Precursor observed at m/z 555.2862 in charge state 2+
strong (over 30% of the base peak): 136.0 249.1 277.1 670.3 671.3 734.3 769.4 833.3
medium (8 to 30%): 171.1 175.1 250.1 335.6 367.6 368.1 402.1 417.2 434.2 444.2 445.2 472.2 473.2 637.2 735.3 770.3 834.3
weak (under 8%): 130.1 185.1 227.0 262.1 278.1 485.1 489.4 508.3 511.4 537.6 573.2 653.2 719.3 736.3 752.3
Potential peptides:
  YIVPEM(+15.99)VSR (high)
Molecular formula: C49H80N12O15S
Theoretical neutral mass: 1108.5587 Da
Bond coverage: 6 of 8
Order not fixed by the main ion series: Y1-I2, M6-V7
Interpreted peaks:
175.1: y1+
262.1: y2+
508.3: y4+
637.2: y5+
734.3: y6+
367.6: y6++
833.3: y7+
417.2: y7++
277.1: b2+
473.2: b4+
249.1: a2+
735.3: y6+ isotope
834.3: y7+ isotope

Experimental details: The sample was taken from Trichodesmium erythraeum IMS101. Protein cleavage by trypsin. MS/MS acquired on Orbitrap Fusion. The fragment scans are low resolution (about ±0.5 m/z).